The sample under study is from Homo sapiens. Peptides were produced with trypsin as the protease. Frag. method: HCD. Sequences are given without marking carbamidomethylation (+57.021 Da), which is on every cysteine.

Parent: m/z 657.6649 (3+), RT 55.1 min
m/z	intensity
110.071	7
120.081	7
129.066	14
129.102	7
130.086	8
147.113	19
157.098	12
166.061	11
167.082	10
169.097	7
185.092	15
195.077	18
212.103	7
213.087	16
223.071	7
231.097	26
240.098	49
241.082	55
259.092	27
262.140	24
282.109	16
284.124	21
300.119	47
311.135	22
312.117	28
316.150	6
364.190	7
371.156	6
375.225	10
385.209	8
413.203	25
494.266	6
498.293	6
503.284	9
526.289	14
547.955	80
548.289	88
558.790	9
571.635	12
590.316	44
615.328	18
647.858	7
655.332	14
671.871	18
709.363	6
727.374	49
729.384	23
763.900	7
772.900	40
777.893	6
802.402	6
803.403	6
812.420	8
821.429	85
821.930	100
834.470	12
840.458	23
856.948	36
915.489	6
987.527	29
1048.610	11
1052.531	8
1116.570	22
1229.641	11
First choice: EQAPSDLLEFLHSQIDK at M+1, 0.70 or EQ(deam)APSDLLEFLHSQIDK, 0.20
From protein: Chondroitin sulfate N-acetylgalactosaminyltransferase 2 (CSGALNACT2, Q8N6G5) | Protein positions: 114-130 | Species: Homo sapiens | Observed mass: 1969.973 Da (M+1 peak)
Peak assignments for the leading candidate: 821.930 [y14++ iso1], 548.289 [y14+++ iso1], 821.429 [y14++], 547.955 [y14+++], 241.082 [b2-NH3], 240.098 [b2-H2O], 727.374 [y6], 300.119 [int. PSD], 590.316 [y5], 772.900 [y13++], 856.948 [y15++], 987.527 [y8], 312.117 [b3-NH3], 413.203 [int. PSDL], 262.140 [y2], 840.458 [y7], 729.384 [y12++], 1116.570 [y9], 311.135 [b3-H2O], 147.113 [y1], 615.328 [y10++], 671.871 [y11++], 282.109 [int. PSD-H2O], 185.092 [int. PS], 655.332 [int. PSDLLE], 526.289 [int. PSDLL], 571.635 [y15+++], 157.098 [int. PS-CO], 375.225 [y3], 167.082 [int. PS-H2O], 558.790 [y9++], 503.284 [y4], 130.086 [y1-NH3], 812.420 [y14-H2O++], 129.102 [y1-H2O], 120.081 [F immonium], 364.190 [y6++], 110.071 [H immonium], 763.900 [y13-H2O++], 169.097 [int. AP], 316.150 [int. SDL], 709.363 [y6-H2O], 371.156 [int. APSD], 494.266 [y8++]